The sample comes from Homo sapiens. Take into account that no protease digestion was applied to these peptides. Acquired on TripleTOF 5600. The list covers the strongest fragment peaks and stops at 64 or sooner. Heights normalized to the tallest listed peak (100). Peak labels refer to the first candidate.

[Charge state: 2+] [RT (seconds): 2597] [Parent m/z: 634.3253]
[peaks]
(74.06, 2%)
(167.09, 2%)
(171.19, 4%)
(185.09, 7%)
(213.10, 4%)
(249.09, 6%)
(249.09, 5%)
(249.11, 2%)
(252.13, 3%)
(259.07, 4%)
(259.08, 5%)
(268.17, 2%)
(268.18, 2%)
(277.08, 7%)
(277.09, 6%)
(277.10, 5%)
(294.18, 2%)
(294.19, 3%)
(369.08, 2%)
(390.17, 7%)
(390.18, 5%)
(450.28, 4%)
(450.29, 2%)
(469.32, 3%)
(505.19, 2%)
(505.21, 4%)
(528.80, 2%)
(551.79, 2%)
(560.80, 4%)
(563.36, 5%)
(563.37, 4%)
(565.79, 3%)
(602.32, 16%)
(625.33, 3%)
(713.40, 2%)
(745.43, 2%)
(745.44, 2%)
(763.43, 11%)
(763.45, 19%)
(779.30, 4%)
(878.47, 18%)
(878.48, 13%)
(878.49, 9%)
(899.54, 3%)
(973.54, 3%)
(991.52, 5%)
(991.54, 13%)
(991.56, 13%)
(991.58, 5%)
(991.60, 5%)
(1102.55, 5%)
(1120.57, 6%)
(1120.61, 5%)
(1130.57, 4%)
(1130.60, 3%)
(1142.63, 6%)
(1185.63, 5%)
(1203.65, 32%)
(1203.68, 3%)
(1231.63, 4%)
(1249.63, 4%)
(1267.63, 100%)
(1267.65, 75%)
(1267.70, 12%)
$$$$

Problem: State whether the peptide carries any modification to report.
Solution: Yes. Modification(s): oxidation on M1.

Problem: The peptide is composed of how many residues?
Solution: It contains 10 residues.

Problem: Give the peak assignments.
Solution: 294.18 = y_2 | 450.28 = y_3 | 563.37 = y_4 | 763.45 = y_6 | 878.48 = y_7 | 991.56 = y_8 | 1120.61 = y_9 | 560.80 = y_9^2+ | 277.08 = b_2 | 390.17 = b_3 | 505.19 = b_4 | 1102.55 = b_9 | 551.79 = b_9^2+ | 745.43 = y_6-H2O | 973.54 = y_8-H2O | 259.08 = b_2-H2O | 249.09 = a_2 | 1267.63 = p

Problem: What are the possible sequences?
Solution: M(+15.99)ELDEALRKF - 99%

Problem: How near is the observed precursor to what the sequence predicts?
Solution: Calculation gives m/z 634.3212, hence an error of +6.5 ppm.